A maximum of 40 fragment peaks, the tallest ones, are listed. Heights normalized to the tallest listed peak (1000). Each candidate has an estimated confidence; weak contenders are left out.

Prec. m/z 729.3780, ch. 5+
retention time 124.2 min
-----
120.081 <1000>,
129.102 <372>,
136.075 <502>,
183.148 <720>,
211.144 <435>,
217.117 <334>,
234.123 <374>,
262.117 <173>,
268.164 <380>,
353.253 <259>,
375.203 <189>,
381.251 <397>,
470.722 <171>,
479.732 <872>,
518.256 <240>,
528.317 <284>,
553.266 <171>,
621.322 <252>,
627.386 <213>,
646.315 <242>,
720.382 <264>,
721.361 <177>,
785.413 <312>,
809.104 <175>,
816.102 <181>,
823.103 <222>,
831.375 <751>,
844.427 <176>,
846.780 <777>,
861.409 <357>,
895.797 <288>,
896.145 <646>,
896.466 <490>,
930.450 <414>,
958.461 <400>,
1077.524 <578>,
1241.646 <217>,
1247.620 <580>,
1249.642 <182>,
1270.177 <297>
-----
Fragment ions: 518.26 y4, 646.32 y5 +Q, 861.41 y8 +GSA, 958.46 y9 +P, 479.73 y9^2, 553.27 y10^2 +F, 262.12 b2 +NF, 375.20 b3 +L, 785.41 b20^3, 823.10 b21^3 +L, 846.78 b22^3 +A, 895.80 b23^3 +F, 470.72 y9-18^2, 234.12 a2, 120.08 imm. F
Candidate: NFLAGEKDNVVRQIERQVQELAFPGSAQDVER (0.90)
Formula: C157H252N48O52
Error: -0.4 ppm
Explained intensity: 38%
Cleavages seen: 9 of 31
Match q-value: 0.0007
Order not fixed by the main ion series: N1-F2, A4-E20, G25-A27, D29-R32

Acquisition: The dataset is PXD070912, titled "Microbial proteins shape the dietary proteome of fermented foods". The sample: material: tempeh; extract: SDS lysate, S-Trap tryptic peptides. Enzymatic digestion was performed using trypsin. Recorded with HCD fragmentation (instrument: Orbitrap Exploris 480).